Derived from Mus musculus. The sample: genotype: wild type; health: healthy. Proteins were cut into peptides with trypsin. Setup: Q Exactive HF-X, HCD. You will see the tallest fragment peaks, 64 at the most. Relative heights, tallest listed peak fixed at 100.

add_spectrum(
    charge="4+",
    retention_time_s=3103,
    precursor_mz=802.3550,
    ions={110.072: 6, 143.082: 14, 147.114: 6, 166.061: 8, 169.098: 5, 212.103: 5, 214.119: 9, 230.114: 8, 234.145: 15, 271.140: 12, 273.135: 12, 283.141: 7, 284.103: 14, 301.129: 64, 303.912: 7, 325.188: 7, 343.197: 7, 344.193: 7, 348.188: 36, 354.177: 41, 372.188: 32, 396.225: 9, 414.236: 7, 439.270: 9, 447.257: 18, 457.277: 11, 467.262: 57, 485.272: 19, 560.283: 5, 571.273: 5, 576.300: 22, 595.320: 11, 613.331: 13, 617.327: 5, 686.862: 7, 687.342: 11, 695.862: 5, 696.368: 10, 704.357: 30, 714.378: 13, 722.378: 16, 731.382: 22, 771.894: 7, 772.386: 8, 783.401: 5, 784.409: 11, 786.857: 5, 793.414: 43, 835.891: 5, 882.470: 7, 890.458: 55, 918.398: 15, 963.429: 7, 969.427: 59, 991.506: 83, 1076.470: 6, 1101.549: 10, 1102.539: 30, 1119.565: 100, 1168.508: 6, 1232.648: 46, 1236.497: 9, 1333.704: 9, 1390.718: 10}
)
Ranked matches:
1) YHPTKEN[+0.9840]GGDRETFTHVC[+57.0215]SAPEDIEC[+57.0215]R, probability 0.50
2) YHPTKENGGDRETFTHVC[+57.0215]SAPEDIEC[+57.0215]R isolated at M+1, probability 0.05
3) other, probability 0.45
Precursor neutral mass: 3205.391 Da
What each peak is (best match): y7+ (918.398) | y9+ +SA (1076.470) | y10+ +C[+57.0215] (1236.497) | y20++ (1168.508) | y25+++ (969.427) | b2+ +YH (301.129) | a2+ (273.135) | imm H (110.072)